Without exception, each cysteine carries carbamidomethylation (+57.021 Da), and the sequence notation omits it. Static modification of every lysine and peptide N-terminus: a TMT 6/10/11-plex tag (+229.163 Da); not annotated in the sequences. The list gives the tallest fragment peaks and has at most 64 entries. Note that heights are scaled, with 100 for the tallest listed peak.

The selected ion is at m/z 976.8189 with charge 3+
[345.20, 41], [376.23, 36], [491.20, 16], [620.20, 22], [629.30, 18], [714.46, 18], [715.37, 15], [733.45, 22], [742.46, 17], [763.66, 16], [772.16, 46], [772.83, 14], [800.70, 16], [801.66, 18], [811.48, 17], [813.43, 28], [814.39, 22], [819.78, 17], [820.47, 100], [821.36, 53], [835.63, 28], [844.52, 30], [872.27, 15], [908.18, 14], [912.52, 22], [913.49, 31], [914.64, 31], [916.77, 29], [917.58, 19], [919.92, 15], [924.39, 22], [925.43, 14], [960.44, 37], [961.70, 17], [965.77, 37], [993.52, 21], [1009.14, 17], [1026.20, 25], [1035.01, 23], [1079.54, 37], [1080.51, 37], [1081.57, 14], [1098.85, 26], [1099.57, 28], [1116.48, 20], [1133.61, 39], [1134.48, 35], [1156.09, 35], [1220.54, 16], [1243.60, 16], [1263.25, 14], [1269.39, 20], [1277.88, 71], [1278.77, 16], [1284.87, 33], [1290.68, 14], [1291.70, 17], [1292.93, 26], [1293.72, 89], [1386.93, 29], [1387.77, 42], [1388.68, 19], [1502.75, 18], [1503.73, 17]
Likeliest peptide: N(deam)NVAIAVTYNHDGSYSMQIEDK (tentative); NN(deam)VAIAVTYNHDGSYSMQIEDK (tentative)
The peaks do not settle the modification site.
Organism: Homo sapiens
Fragment assignments, taking the likeliest candidate:
[345.20, 41] <b1>, [376.23, 36] <y1>, [491.20, 16] <y2>, [620.20, 22] <y3>, [629.30, 18] <b4>, [714.46, 18] <b11++ or a5>, [715.37, 15] <unassigned>, [733.45, 22] <y4>, [742.46, 17] <b5>, [763.66, 16] <unassigned>, [772.16, 46] <b12++>, [772.83, 14] <unassigned>, [800.70, 16] <b13++>, [801.66, 18] <unassigned>, [811.48, 17] <unassigned>, [813.43, 28] <b6>, [814.39, 22] <unassigned>, [819.78, 17] <y12++>, [820.47, 100] <unassigned>, [821.36, 53] <unassigned>, [835.63, 28] <unassigned>, [844.52, 30] <unassigned>, [872.27, 15] <unassigned>, [908.18, 14] <unassigned>, [912.52, 22] <b7>, [913.49, 31] <unassigned>, [914.64, 31] <unassigned>, [916.77, 29] <unassigned>, [917.58, 19] <unassigned>, [919.92, 15] <unassigned>, [924.39, 22] <unassigned>, [925.43, 14] <unassigned>, [960.44, 37] <unassigned>, [961.70, 17] <unassigned>, [965.77, 37] <unassigned>, [993.52, 21] <unassigned>, [1009.14, 17] <y15++>, [1026.20, 25] <unassigned>, [1035.01, 23] <unassigned>, [1079.54, 37] <y7>, [1080.51, 37] <unassigned>, [1081.57, 14] <unassigned>, [1098.85, 26] <b18++>, [1099.57, 28] <unassigned>, [1116.48, 20] <unassigned>, [1133.61, 39] <unassigned>, [1134.48, 35] <unassigned>, [1156.09, 35] <unassigned>, [1220.54, 16] <unassigned>, [1243.60, 16] <unassigned>, [1263.25, 14] <unassigned>, [1269.39, 20] <unassigned>, [1277.88, 71] <unassigned>, [1278.77, 16] <unassigned>, [1284.87, 33] <unassigned>, [1290.68, 14] <b10>, [1291.70, 17] <unassigned>, [1292.93, 26] <y21++>, [1293.72, 89] <unassigned>, [1386.93, 29] <unassigned>, [1387.77, 42] <unassigned>, [1388.68, 19] <unassigned>, [1502.75, 18] <unassigned>, [1503.73, 17] <unassigned>

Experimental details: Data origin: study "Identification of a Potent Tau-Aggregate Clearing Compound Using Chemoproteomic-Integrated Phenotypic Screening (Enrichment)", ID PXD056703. The sample comes from Homo sapiens. Experimental condition: strain: SH-SY5Y; material: cell lysate; extract: streptavidin enrichment of probe-labelled proteins. Digest: trypsin. Run on Orbitrap Fusion Lumos, fragmented with CID. Low-resolution MS/MS; allow 0.5 m/z on fragment masses.